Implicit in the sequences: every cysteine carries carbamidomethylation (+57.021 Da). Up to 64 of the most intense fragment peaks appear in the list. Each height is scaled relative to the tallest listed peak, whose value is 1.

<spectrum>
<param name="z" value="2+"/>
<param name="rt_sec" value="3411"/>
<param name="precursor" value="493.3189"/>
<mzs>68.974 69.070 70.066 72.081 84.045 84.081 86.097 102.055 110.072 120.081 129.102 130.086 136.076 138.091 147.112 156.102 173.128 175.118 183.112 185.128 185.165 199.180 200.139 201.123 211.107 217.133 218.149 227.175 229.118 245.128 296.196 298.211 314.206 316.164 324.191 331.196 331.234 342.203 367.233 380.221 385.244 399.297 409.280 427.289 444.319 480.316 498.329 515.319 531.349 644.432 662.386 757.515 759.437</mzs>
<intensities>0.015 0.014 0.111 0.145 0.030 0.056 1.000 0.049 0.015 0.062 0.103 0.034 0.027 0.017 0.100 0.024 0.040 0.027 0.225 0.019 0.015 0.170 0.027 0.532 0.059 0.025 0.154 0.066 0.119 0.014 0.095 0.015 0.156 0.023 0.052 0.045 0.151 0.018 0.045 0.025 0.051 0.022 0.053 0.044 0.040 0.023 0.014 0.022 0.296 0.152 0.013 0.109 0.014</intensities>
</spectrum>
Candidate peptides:
1) EVLISILAK: very strong
Mods: none
Theoretical neutral mass: 984.6219 Da
Mass error: +1.3 ppm
Measured neutral mass: 984.623 Da
Interpreted peaks: 147.112 y1; 218.149 y2; 331.234 y3; 444.319 y4; 531.349 y5; 644.432 y6; 757.515 y7; 229.118 b2; 342.203 b3; 129.102 y1-H2O; 130.086 y1-NH3; 200.139 y2-H2O; 427.289 y4-NH3; 211.107 b2-H2O; 324.191 b3-H2O; 102.055 a1; 201.123 a2; 314.206 a3; 185.128 int(LA); 199.180 int(LI-CO); 227.175 int(LI); 298.211 int(ILA); 385.244 int(SILA); 72.081 immonium V; 84.045 immonium E-H2O; 84.081 immonium K-NH3; 86.097 immonium L/I

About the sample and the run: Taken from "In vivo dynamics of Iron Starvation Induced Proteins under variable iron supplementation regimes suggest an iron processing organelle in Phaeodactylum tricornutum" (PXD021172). Organism(s): Phaeodactylum tricornutum. Experimental condition: material: cells. Proteins were digested with trypsin. The spectra were recorded on Q Exactive Plus.